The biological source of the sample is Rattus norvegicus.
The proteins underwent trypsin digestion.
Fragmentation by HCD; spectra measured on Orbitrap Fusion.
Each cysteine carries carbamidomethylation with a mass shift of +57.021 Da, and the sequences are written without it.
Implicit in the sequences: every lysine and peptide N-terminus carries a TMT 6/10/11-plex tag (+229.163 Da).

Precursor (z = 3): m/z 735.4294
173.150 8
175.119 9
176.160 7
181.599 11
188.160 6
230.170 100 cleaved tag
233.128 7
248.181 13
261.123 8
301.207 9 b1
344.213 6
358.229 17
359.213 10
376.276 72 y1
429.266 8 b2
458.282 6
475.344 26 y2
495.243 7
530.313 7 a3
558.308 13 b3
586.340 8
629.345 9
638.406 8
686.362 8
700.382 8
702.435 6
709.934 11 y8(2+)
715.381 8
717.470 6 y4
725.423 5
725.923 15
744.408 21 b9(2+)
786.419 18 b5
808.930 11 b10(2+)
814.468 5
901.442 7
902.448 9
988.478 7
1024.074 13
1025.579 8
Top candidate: AQELDKTQDELVK
Confidence in the match: 0.99
Modifications: only the fixed ones | Elemental formula: C88[13C]12H169N20[15N]3O31 | Cleavages seen: 8 of 12 | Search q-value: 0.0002 | Neutral mass: 2203.266 Da